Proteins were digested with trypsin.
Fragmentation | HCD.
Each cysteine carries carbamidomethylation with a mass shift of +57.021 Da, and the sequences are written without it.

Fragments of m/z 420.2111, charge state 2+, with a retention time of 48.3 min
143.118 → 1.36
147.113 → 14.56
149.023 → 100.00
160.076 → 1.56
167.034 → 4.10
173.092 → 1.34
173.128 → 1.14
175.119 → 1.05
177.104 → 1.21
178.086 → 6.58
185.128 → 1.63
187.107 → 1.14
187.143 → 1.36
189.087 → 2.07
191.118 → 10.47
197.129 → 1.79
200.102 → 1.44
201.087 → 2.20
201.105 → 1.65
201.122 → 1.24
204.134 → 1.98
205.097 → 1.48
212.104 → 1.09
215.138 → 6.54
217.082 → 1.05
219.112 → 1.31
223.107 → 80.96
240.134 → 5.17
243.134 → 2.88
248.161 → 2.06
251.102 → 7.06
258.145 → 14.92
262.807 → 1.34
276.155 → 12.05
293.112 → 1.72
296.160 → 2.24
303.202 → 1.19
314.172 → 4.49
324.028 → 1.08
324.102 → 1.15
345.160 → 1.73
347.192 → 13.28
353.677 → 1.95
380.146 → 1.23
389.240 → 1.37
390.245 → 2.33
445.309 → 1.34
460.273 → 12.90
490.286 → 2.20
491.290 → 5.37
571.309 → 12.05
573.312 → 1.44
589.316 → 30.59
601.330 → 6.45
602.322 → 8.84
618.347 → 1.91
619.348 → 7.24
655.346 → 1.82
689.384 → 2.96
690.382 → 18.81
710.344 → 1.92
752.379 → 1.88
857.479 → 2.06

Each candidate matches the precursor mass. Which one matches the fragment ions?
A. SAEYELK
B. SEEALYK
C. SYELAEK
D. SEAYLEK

C - SYELAEK. The b and y ions that match come to 3 for A, 3 for B, 8 for C and 5 for D.

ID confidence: 0.99
Labelled peaks:
- y1, 147.113
- int(AE-CO), 173.092
- int(LA), 185.128
- int(AE), 201.087
- int(EL-CO), 215.138
- a2, 223.107
- int(EL), 243.134
- b2, 251.102
- y2-H2O, 258.145
- y2, 276.155
- int(YE), 293.112
- int(ELA-H2O), 296.160
- int(ELA), 314.172
- y3, 347.192
- b3, 380.146
- y4, 460.273
- y5-H2O, 571.309
- y5, 589.316
- y6, 752.379
Apparently also in the isolation window: FAQTLEK/2 at m/z 418.73, with b2 219.112, y3 389.240, y4 490.286, y5 618.347, y6 689.384